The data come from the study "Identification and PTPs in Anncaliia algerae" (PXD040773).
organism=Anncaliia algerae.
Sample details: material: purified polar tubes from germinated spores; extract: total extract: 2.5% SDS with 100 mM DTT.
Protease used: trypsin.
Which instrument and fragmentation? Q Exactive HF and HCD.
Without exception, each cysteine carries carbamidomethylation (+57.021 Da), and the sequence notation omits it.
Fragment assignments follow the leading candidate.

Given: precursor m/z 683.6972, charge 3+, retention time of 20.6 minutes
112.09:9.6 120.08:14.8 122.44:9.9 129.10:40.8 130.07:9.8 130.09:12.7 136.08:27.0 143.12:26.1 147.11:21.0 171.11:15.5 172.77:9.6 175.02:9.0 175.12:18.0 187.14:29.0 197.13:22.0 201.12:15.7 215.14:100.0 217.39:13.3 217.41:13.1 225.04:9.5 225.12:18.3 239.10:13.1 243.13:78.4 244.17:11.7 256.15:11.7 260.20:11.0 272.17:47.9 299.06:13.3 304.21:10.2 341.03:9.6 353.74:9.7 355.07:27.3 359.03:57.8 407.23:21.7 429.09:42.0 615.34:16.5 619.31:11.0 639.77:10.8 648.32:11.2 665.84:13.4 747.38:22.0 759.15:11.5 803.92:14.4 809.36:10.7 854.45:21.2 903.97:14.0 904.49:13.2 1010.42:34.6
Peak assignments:
215.14 a2
243.13 b2
129.10 y1-18
136.08 imm(Y)
747.38 y12^2+
854.45 y14^2+
147.11 y1
225.12 b2-18
615.34 y5
803.92 y13^2+
903.97 y15^2+
665.84 y11^2+
130.09 y1-17
260.20 y2
Top hit: ELVTIYDTENKKPEEIK
Conf.: secure
Mods: none; Precursor mass error: +1.0 ppm; Matched intensity: 40%; Backbone bonds with an ion: 8 of 16; Residues the ladder does not order: E1-L2, D7-K12, P13-E15